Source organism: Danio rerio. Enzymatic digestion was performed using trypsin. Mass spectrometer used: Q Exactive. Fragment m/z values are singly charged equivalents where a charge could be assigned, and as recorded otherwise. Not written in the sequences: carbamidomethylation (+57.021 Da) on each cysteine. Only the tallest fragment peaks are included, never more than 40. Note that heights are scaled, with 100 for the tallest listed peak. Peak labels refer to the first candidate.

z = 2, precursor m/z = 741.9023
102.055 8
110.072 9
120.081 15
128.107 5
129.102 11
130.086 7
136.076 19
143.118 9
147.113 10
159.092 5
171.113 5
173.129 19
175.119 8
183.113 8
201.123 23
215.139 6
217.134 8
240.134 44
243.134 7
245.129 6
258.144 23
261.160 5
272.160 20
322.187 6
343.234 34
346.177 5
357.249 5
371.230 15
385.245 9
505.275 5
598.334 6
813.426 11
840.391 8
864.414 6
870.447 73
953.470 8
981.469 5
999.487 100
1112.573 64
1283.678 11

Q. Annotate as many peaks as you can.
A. [(102.055, "imm E"), (120.081, "imm F"), (136.076, "imm Y"), (143.118, "int(GL-CO)"), (171.113, "int(GL)"), (173.129, "a2"), (175.119, "y1"), (183.113, "b2-H2O"), (201.123, "b2"), (215.139, "int(IE-CO)"), (240.134, "b3-H2O"), (243.134, "int(IE)"), (258.144, "b3"), (261.160, "int(LF)"), (272.160, "int(TGL)"), (322.187, "y2"), (343.234, "a4"), (371.230, "b4"), (385.245, "int(TGLI)"), (598.334, "y4"), (813.426, "y6"), (870.447, "y7"), (999.487, "y8"), (1112.573, "y9")]

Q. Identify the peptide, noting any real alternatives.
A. VTGLIEGSQYLFR [0.99]

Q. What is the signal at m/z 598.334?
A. You are looking at y4 at m/z 598.334, which corresponds to the last 4 residues (YLFR), charge 1+.

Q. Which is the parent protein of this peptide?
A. Titin isoform X1 (ttn.1, A0AC58GHJ4), residues 10661 to 10673.

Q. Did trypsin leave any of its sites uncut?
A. None were missed.